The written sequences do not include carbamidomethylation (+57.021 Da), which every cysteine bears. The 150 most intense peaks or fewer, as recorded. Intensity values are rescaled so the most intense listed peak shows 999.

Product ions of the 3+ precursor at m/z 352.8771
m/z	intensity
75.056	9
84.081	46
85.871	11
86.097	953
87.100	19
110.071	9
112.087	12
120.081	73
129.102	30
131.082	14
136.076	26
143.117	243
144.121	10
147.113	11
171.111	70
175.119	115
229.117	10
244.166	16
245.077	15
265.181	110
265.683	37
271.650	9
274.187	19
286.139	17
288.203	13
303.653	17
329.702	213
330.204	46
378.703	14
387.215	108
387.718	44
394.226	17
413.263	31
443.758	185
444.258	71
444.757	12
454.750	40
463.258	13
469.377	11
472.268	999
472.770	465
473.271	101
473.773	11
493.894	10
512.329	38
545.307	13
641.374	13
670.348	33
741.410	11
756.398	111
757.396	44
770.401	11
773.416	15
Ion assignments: 86.097 -> Imm-L/I; 87.100 -> Imm-L/I M+1; 112.087 -> Imm-R-17; 143.117 -> a2; 144.121 -> a2 M+1; 171.111 -> b2; 175.119 -> y1; 229.117 -> internal-ID; 245.077 -> internal-DE; 265.181 -> y4^2+; 265.683 -> y4^2+ M+1; 274.187 -> y2; 286.139 -> internal-GID; 329.702 -> y5^2+; 330.204 -> y5^2+ M+1; 378.703 -> y6-17^2+; 387.215 -> y6^2+; 387.718 -> y6^2+ M+1; 413.263 -> y3-17; 443.758 -> y7^2+; 444.258 -> y7^2+ M+1; 444.757 -> y7^2+ M+2; 463.258 -> y8-18^2+; 472.268 -> y8^2+; 472.770 -> y8^2+ M+1; 473.271 -> y8^2+ M+2; 473.773 -> y8^2+ M+3; 512.329 -> y4-17; 641.374 -> y5-17; 756.398 -> y6-17; 757.396 -> y6-17 M+1
Top candidate: LGIDEVRVR [0.99]
PTMs: none; Share of listed intensity explained: 90%; Bond coverage: 7 of 8; Residues the ladder does not order: V6-R7

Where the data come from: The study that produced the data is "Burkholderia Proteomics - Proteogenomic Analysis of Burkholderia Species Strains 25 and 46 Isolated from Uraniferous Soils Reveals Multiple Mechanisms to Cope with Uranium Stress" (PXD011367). Species: Burkholderia sp. H5.7(2011). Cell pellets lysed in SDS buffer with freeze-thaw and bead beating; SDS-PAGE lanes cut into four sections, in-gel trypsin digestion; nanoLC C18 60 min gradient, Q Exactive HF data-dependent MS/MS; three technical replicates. Sample conditions: strain: SRS-46; genome: SAMN08567954; material: cells; treatment: uranyl nitrate; dose: 1000 µM uranium; time: 1 day; medium: 4 M medium with 0.04% yeast extract. Enzyme: trypsin.